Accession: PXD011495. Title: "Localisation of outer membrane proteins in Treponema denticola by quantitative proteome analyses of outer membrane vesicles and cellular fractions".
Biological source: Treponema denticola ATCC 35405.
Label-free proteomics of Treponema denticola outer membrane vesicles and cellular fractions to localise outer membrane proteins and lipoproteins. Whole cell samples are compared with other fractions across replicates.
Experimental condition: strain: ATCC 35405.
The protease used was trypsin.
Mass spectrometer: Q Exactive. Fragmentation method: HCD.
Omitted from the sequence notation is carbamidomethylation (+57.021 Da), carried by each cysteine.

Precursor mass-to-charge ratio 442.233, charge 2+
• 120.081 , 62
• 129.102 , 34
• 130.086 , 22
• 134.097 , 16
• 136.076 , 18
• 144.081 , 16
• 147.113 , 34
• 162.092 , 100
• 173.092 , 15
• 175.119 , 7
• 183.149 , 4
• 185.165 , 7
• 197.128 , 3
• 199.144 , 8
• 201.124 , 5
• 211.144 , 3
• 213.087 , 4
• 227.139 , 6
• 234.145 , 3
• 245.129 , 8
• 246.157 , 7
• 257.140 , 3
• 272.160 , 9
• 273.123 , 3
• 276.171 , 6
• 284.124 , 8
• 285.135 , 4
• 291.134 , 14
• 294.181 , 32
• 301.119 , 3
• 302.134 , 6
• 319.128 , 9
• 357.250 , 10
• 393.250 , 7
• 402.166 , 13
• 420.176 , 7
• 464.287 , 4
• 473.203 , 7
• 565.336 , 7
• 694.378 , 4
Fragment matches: 147.11 [y_1]; 294.18 [y_2]; 393.25 [y_3]; 464.29 [y_4]; 565.34 [y_5]; 694.38 [y_6]; 319.13 [b_2]; 420.18 [b_3]; 129.10 [y_1-H2O]; 130.09 [y_1-NH3]; 276.17 [y_2-H2O]; 301.12 [b_2-H2O]; 402.17 [b_3-H2O]; 473.20 [b_4-H2O]; 162.09 [a_1]; 291.13 [a_2]; 173.09 [internal TA]; 272.16 [internal TAV]; 284.12 [internal ETA-H2O]; 302.13 [internal ETA]; 120.08 [imm(F)]
Peptide call: [Acetyl]-FETAVFK (confidence 0.90)
Chemical formula: C43H62N8O12 | Theoretical neutral mass: 882.4487 Da | Matched intensity: 75% | Cleavages seen: 6 of 6 | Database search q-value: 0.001 | Taxon: Treponema denticola